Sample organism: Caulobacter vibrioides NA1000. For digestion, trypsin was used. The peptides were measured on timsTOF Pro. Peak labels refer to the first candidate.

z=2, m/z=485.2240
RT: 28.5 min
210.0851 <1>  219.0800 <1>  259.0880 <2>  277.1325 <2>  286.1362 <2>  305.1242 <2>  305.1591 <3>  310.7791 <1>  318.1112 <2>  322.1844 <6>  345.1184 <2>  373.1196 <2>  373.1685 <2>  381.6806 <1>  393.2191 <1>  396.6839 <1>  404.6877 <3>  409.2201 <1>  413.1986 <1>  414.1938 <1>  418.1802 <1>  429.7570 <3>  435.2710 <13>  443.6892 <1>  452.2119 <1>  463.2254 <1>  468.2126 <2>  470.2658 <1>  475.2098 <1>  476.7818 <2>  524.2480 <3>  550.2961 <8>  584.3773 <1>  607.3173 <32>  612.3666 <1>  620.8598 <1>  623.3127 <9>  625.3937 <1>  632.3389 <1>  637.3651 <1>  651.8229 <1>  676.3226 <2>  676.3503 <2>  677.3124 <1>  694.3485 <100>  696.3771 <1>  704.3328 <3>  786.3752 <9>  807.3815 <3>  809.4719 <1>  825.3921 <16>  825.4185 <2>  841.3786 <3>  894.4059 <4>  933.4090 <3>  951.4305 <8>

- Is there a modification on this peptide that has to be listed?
  Nope.

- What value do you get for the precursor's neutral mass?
  Applying (m/z − 1.00728) × 2 yields 968.433 Da.

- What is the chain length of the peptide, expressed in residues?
  Peptide length = 9 residues.

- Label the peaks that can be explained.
  219.0800 int SM, 286.1362 int GDL, 305.1591 y2-NH3+, 322.1844 y2+, 345.1184 b4-H2O+, 373.1685 int SGDL, 404.6877 y7-NH3++, 413.1986 y7++, 435.2710 y3+, 550.2961 y4+, 607.3173 y5+, 694.3485 y6+, 807.3815 y7-H2O+, 825.3921 y7+, 894.4059 y8-H2O+

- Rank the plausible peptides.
  GSMSGDLFR, probability 0.99